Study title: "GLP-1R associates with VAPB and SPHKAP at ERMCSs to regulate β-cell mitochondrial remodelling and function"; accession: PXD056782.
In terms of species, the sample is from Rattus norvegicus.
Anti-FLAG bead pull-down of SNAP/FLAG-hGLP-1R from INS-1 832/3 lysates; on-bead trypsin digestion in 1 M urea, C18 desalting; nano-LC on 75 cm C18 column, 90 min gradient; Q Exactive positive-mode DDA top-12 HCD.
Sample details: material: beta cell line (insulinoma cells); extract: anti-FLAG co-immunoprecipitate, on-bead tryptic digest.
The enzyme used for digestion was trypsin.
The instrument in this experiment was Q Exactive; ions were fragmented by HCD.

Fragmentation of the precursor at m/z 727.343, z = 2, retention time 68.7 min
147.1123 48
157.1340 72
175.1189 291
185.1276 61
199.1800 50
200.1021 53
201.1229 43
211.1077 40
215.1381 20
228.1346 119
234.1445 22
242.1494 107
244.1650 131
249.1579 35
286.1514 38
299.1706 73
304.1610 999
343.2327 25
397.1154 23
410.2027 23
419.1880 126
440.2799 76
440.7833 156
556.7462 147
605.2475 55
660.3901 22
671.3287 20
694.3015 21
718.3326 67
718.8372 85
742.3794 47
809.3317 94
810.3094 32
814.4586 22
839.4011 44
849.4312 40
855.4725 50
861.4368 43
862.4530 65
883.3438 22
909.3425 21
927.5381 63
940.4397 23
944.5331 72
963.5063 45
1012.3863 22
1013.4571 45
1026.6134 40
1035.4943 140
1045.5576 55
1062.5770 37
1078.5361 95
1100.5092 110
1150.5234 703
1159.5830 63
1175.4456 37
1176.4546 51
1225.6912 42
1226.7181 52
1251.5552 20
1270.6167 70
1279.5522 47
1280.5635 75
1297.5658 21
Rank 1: no reliable match
Measured neutral mass: 1452.671 Da